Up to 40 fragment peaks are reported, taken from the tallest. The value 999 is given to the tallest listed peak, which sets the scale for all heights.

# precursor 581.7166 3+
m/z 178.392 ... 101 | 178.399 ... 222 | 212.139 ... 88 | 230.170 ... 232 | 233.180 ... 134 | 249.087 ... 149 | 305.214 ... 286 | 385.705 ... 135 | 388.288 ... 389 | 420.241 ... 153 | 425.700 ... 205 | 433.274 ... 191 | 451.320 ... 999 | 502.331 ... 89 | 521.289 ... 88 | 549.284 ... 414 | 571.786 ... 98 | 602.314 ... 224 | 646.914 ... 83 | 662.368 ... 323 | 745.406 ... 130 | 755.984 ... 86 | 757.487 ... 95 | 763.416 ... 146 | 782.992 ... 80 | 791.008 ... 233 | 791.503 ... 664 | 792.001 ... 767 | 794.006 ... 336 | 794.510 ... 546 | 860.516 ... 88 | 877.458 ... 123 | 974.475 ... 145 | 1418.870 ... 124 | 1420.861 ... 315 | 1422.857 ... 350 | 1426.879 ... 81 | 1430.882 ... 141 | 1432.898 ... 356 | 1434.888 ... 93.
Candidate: [+304.2071]-QINSIK[+304.2071]K[+304.2071]
Confidence: 0.85
Formula: C60[13C]21H142N14[15N]6O20 | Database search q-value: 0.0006 | Protein match: Nucleoporin NSP1 (NSP1, P14907) | Protein positions: 817-823 | Species: Saccharomyces cerevisiae | Neutral mass: 1742.128 Da
Peak assignments: 451.32: y1, 433.27: b1, 860.52: b5, 646.91: b6(2+), 305.21: cleaved tag

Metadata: The specimen is from Saccharomyces cerevisiae. Conditions of this sample: strain: W303; material: cells; genotype: wild type; medium: YEPD (yeast extract, peptone, glucose); method: TMT isobaric labelling. Proteins were subjected to digestion with trypsin. Fragmentation was carried out by HCD.